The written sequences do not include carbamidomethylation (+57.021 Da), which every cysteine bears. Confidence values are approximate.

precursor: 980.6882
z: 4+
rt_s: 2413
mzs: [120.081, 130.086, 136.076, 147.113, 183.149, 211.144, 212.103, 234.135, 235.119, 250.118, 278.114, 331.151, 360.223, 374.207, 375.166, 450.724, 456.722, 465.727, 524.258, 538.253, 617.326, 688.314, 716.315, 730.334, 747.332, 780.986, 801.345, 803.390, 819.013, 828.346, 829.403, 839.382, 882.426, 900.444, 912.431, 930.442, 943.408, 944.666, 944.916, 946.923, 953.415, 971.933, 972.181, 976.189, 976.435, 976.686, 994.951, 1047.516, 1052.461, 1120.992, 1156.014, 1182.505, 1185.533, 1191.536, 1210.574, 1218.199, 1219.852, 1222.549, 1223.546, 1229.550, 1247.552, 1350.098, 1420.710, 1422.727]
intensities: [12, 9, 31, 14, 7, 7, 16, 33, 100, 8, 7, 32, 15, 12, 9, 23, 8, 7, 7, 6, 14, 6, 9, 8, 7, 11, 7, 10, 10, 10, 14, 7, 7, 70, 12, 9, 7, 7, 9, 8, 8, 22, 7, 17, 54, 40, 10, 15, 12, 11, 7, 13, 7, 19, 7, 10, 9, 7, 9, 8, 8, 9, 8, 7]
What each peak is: 147.113 y1 +K | 360.223 y4 +GGV | 617.326 y7 +GAE | 803.390 y9 +GE | 900.444 y10 +P | 450.724 y10^2 | 1047.516 y11 +F | 524.258 y11^2 | 1210.574 y12 +Y | 1420.710 y14 +PL | 747.332 y21^3 | 1156.014 y22^2 +A | 1191.536 y23^2 +A | 235.119 b2 +HP | 716.315 b6 | 829.403 b7 +I | 930.442 b8 +T | 465.727 b8^2 | 1222.549 b10 +YE | 130.086 y1-NH3 | 882.426 y10-H2O | 331.151 b3-H2O | 912.431 b8-H2O | 456.722 b8-H2O^2 | 538.253 b9-H2O^2 | 976.189 precursor-H2O^4 | 976.435 precursor-NH3^4 | 183.149 int PL-CO | 211.144 int PL | 212.103 int PN | 250.118 int NY-CO | 278.114 int NY | 374.207 int PLY | 375.166 int PNY | 120.081 imm(F) | 136.076 imm(Y) | 976.686 precursor-NH3^4 isotope | 1223.546 b10 isotope
Putative IDs:
1. HPNYGFITYETSQAAHDCLNAAPLYFPGEGAEGGVK with a calcium ion in place of two protons (+37.947 Da) (unlocalised) 40%
2. other 60%
Observed mass: 3918.724 Da

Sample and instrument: The peptides come from proteins digested with trypsin. MS instrument: Orbitrap Fusion.